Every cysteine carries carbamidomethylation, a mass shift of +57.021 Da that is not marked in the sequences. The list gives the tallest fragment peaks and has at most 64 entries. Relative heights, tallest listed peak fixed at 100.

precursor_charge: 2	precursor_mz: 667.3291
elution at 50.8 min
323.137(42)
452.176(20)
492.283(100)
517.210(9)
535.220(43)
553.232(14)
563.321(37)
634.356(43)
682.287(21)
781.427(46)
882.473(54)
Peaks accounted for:
* 492.283 = y4
* 563.321 = y5 +A
* 634.356 = y6 +A
* 781.427 = y7 +F
* 882.473 = y8 +T
* 323.137 = b2 +(fo)-FF
* 553.232 = b4 +ET
* 535.220 = b4-H2O
* 682.287 = b5-H2O
Suggested sequence: (fo)-FFETFAAPFTK [90%]
Explained intensity: 93%; Bond coverage: 6 of 10; Observed mass: 1332.644 Da; Residues the ladder does not order: F1-F2, P8-K11

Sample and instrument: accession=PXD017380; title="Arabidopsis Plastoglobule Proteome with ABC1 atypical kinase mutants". Origin (species): Arabidopsis thaliana. Experimental condition: strain: Col-0; time: 2.5 weeks growth; medium: soil, 16 hour photoperiod. Digestion enzyme: trypsin. The mass spectrometer was Q Exactive.